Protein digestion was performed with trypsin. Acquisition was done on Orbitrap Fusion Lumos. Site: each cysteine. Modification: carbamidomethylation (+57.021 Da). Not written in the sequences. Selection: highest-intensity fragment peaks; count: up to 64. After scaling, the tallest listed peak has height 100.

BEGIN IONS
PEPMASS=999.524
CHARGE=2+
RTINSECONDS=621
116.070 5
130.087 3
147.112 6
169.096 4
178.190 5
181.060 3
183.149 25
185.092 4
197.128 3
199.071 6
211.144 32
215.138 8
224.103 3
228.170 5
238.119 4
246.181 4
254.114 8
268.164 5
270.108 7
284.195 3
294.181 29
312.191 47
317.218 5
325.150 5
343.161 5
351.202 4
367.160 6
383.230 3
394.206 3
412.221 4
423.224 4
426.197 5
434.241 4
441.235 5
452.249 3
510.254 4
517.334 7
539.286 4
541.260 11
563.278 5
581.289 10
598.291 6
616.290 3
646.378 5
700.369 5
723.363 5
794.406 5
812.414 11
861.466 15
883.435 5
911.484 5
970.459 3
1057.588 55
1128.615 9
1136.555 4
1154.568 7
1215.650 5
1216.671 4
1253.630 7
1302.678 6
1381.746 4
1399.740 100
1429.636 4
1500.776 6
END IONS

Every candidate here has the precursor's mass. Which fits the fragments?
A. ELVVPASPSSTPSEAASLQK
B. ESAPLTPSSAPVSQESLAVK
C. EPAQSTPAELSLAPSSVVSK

ESAPLTPSSAPVSQESLAVK, labeled B. Number of matched b and y ions: 2 for A, 13 for B and 3 for C.

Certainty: 99%
Interpreted peaks: y(1) at 147.112, y(2) at 246.181, y(3) at 317.218, y(5) at 517.334, y(6) at 646.378, y(8) at 861.466, y(10) at 1057.588, y(11) at 1128.615, y(12) at 1215.650, y(13) at 1302.678, y(14) at 1399.740, y(14)++ at 700.369, y(15) at 1500.776, y(1)-NH3 at 130.087, y(2)-H2O at 228.170, b(2)-H2O at 199.071, b(3)-H2O at 270.108, b(4)-H2O at 367.160, b(6)-H2O at 581.289, internal AP at 169.096, internal PL-CO at 183.149, internal PS at 185.092, internal PV at 197.128, internal PL at 211.144, internal LT at 215.138, internal APV at 268.164, internal LAV at 284.195, internal PLT-H2O at 294.181, internal PLT at 312.191, internal PSSA at 343.161, internal APLT at 383.230, internal PVSQ at 412.221, internal PVSQE at 541.260